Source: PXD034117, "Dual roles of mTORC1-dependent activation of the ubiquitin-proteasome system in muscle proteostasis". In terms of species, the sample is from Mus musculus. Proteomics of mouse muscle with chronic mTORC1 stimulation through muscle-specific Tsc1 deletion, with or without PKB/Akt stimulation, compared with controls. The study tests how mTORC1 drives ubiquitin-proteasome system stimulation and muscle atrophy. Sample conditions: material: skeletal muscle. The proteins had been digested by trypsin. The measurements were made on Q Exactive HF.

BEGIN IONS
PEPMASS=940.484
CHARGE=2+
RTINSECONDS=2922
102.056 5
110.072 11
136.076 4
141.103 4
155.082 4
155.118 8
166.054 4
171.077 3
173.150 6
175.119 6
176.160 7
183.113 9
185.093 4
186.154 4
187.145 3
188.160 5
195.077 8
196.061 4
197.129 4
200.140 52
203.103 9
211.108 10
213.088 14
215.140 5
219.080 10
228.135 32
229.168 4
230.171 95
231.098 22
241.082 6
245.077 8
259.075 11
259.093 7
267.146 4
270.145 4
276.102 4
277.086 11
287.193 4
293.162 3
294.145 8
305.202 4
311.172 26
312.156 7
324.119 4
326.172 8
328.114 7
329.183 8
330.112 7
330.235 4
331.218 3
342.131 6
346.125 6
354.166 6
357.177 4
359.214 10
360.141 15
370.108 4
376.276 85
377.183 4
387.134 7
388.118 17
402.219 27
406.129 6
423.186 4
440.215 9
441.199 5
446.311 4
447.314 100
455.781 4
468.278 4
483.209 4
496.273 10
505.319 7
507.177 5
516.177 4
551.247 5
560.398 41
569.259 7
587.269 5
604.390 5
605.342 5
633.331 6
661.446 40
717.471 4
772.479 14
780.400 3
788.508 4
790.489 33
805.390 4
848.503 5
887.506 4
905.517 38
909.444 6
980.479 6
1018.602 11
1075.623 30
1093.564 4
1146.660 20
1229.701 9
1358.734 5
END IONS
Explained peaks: 102.06 is immonium E | 187.15 is int. LT-CO | 197.13 is int. LT-H2O | 200.14 is a2 | 203.10 is int. TE-CO | 211.11 is b2-NH3 | 213.09 is int. TE-H2O | 215.14 is int. LT | 219.08 is int. M(+15.99)A | 228.14 is b2 | 230.17 is whole tag | 231.10 is int. TE | 241.08 is int. EE-H2O | 245.08 is int. DE | 259.08 is int. EM(+15.99)-H2O | 259.09 is int. EE | 276.10 is int. M(+15.99)AG | 277.09 is int. EM(+15.99) | 311.17 is b3-H2O | 312.16 is b3-NH3 | 328.11 is int. DET-H2O | 329.18 is b3 | 342.13 is int. TEE-H2O | 346.13 is int. DET | 357.18 is int. AGLD | 360.14 is int. TEE | 376.28 is y1 | 388.12 is int. EEM(+15.99)-H2O | 406.13 is int. EEM(+15.99) | 440.22 is b4-H2O | 441.20 is b4-NH3 | 447.31 is y2 | 507.18 is int. TEEM(+15.99) | 560.40 is y3 | 569.26 is b5-H2O | 587.27 is b5 | 661.45 is y4 | 772.48 is y5-H2O | 790.49 is y5 | 887.51 is y6-H2O | 905.52 is y6 | 1018.60 is y7 | 1075.62 is y8 | 1146.66 is y9 | 1229.70 is y10-CH4SO | 1358.73 is y11-CH4SO
Peptide call: NLTEEM(+15.99)AGLDETIAK(+229.16) (0.99)
Modifications: oxidation on M6 and a TMT 6/10/11-plex tag on K15
Theoretical neutral mass: 1878.9447 Da
Neutral mass: 1878.953 Da
Order taken from the database: N1-L2